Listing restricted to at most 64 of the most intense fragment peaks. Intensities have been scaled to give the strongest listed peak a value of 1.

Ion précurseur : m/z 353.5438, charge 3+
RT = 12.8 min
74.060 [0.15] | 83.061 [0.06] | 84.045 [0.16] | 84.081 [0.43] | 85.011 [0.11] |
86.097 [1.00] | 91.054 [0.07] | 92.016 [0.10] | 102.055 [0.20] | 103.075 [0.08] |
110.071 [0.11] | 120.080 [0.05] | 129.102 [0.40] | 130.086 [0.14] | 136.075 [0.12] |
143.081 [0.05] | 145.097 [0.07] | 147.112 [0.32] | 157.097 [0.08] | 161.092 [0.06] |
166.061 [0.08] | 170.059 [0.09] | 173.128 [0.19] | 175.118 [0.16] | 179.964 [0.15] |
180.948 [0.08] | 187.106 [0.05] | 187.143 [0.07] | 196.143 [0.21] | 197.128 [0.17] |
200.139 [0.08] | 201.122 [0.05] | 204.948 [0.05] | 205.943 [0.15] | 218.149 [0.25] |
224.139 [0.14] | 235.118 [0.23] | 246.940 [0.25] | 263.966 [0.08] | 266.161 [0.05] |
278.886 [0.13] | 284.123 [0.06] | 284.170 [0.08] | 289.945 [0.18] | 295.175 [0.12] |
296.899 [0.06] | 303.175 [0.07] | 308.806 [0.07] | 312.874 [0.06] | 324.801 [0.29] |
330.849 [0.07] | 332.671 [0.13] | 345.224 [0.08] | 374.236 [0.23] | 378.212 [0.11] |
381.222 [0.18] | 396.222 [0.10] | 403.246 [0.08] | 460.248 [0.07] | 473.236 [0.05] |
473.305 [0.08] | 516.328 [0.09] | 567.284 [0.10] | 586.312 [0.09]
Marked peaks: 147.112 y1, 74.060 y1 2+, 218.149 y2, 374.236 y4, 473.305 y5, 200.139 b2, 473.236 b5, 586.312 b6, 129.102 y1-H2O, 130.086 y1-NH3, 201.122 y2-NH3, 378.212 y8-NH3 2+, 84.045 E-H2O immonium, 84.081 K-NH3 immonium, 86.097 L/I immonium, 102.055 E immonium
ID: KASEGLVGVAK [0.99]
Mods: none
Chemical formula: C46H83N13O15
Precursor mass error: -3.4 ppm
Share of listed intensity explained: 42%
Backbone bonds with an ion: 6 of 10
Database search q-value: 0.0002
Protein's organism: Nitrospira moscoviensis
Order not fixed by the main ion series: K1-A2, S3-G5, G8-V9

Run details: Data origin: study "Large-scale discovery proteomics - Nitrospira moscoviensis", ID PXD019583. The origin of the sample is Nitrospira moscoviensis. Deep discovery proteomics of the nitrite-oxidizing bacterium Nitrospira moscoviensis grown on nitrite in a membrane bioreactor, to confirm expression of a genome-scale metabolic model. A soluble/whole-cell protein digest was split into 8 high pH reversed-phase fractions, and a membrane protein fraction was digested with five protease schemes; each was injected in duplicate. Experimental condition: run type: fraction series; strain: M-1; genome: NZ_CP011801.1; material: cells; medium: NOB mineral salts medium with nitrite; setting: membrane bioreactor, steady state; extract: soluble protein fraction, high pH reversed-phase fractionated; fraction: high pH fraction 2. The protease used was trypsin. The spectra were recorded on Q Exactive.